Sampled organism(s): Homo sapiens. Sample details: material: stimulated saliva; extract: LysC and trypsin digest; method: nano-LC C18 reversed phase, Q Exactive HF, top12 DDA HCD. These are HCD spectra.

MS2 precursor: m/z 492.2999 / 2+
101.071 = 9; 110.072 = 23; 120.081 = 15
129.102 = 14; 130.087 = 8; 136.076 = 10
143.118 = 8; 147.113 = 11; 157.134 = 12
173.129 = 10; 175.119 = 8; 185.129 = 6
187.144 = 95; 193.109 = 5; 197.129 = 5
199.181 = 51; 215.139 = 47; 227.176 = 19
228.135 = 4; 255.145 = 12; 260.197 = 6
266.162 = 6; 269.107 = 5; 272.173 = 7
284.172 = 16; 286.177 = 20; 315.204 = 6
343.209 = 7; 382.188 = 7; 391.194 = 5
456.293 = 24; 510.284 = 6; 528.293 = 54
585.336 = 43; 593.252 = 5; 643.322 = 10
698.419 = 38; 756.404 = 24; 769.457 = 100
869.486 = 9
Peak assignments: 175.119: y1 +R | 272.173: y2 +P | 343.209: y3 +A | 456.293: y4 +L | 585.336: y5 +E | 698.419: y6 +I | 769.457: y7 +A | 215.139: b2 +TL | 286.177: b3 +A | 255.145: y2-NH3 | 197.129: b2-H2O | 187.144: a2 | 157.134: int LA-CO | 185.129: int LA
Leading candidate: TLAIELAPR (prob. 0.90)
PTMs: none
Chemical formula: C44H78N12O13
Precursor mass error: +4.2 ppm
Measured neutral mass: 982.585 Da